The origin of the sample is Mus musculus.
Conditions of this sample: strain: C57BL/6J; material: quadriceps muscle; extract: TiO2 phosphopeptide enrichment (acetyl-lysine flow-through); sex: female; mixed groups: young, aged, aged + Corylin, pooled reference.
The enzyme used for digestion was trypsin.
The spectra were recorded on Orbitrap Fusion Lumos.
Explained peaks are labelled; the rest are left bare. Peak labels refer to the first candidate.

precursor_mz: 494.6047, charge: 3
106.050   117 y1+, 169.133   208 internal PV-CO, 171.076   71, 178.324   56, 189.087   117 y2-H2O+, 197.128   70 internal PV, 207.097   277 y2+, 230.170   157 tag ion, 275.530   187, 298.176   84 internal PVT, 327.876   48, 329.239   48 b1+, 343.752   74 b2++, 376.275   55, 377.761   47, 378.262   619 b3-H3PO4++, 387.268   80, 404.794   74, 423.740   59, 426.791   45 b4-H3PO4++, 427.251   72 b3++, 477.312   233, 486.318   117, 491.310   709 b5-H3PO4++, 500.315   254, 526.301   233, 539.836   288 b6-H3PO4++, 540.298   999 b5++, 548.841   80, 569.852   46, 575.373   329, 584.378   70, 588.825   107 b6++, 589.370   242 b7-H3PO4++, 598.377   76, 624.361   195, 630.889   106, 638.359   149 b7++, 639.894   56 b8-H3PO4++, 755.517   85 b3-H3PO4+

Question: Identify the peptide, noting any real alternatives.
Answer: [+229.1629]-VK[+229.1629]S[+79.9663]PEPVTS, probability 99%

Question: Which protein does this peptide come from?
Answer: Titin (Ttn, A2ASS6), residues 34474 to 34482.

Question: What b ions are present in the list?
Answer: b1, b2, b3, b5, b6 and b7.

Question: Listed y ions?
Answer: y1 and y2.

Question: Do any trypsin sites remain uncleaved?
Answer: The number of missed sites is 1: after K2.